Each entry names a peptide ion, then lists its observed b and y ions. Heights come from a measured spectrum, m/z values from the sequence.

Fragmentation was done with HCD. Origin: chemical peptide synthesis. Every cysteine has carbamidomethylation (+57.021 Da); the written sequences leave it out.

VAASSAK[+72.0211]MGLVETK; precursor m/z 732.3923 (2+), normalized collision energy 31
171.113, 100% (b(2))
646.377, 44% (y(6))
777.417, 42% (y(7))
147.113, 37% (y(1))
242.150, 36% (b(3))
248.160, 30% (y(2))
977.534, 28% (y(8))
1222.635, 25% (y(11))
1048.571, 20% (y(9))
377.203, 19% (y(3))
476.271, 19% (y(4))
1135.603, 16% (y(10))
1293.672, 10% (y(12))
687.367, 9% (b(7))
329.182, 8% (b(4))
487.251, 8% (b(6))
589.356, 7% (y(5))
818.408, 6% (b(8))
875.429, 5% (b(9))
489.270, 5% (y(8)++)
1364.709, 4% (y(13))
611.821, 4% (y(11)++)
988.513, 3% (b(10))
524.789, 3% (y(9)++)
682.858, 3% (y(13)++)
568.305, 1% (y(10)++)
344.187, 1% (b(7)++)
1087.582, 1% (b(11))

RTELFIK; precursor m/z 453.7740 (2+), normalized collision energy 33
647.351, 100% (b(5))
500.283, 59% (b(4))
147.113, 48% (y(1))
760.435, 31% (b(6))
387.199, 24% (b(3))
260.197, 14% (y(2))
407.265, 3% (y(3))
520.349, 2% (y(4))
750.440, 1% (y(6))
324.179, 1% (b(5)++)
250.645, 1% (b(4)++)
258.156, 1% (b(2))

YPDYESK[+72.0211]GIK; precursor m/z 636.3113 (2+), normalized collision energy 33
1011.499, 100% (y(8))
554.780, 96% (y(9)++)
896.472, 59% (y(7))
1108.552, 41% (y(9))
147.113, 29% (y(1))
733.409, 29% (y(6))
604.366, 23% (y(5))
376.150, 16% (b(3))
317.218, 13% (y(3))
261.123, 9% (b(2))
260.197, 9% (y(2))
517.334, 8% (y(4))
539.214, 2% (b(4))

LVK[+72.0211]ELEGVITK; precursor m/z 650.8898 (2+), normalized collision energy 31
1088.620, 100% (y(9))
888.504, 86% (y(8))
759.461, 78% (y(7))
147.113, 49% (y(1))
213.160, 48% (b(2))
544.814, 47% (y(9)++)
248.160, 46% (y(2))
413.276, 39% (b(3))
361.245, 36% (y(3))
646.377, 32% (y(6))
517.334, 29% (y(5))
594.348, 21% (y(10)++)
542.318, 11% (b(4))
460.313, 8% (y(4))
841.467, 7% (b(7))
1187.688, 4% (y(10))
655.403, 2% (b(5))
1053.619, 2% (b(9))
940.535, 1% (b(8))
421.237, 1% (b(7)++)
380.234, 1% (y(7)++)
1154.667, 1% (b(10))

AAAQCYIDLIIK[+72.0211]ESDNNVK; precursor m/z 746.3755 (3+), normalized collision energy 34
805.369, 100% (y(7))
1005.485, 99% (y(8))
1118.569, 70% (y(9))
676.326, 66% (y(6))
147.113, 63% (y(1))
503.246, 22% (y(8)++)
246.181, 15% (y(2))
360.224, 14% (y(3))

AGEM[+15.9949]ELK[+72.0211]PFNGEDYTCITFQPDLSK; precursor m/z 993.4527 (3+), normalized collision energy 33
559.309, 100% (y(5))
935.483, 51% (y(8))
147.113, 49% (y(1))
847.387, 36% (b(7))
834.436, 28% (y(7))
234.145, 24% (y(2))
1048.567, 24% (y(9))
347.229, 24% (y(3))
647.271, 20% (b(6))
1091.508, 16% (b(9))
534.186, 13% (b(5))
405.144, 12% (b(4))
258.108, 12% (b(3))

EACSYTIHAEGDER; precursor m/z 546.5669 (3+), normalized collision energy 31
175.119, 100% (y(1))
304.162, 75% (y(2))
407.178, 52% (y(7)++)
514.244, 42% (y(9)++)
676.290, 38% (y(6))
813.349, 36% (y(7))
639.291, 35% (y(11)++)
605.253, 35% (y(5))
201.087, 28% (b(2))
595.775, 23% (y(10)++)
926.433, 12% (y(8))
754.825, 8% (y(13)++)
463.720, 7% (y(8)++)
1027.480, 5% (y(9))
719.307, 3% (y(12)++)
361.118, 3% (b(3))
962.404, 3% (b(8))
481.705, 1% (b(8)++)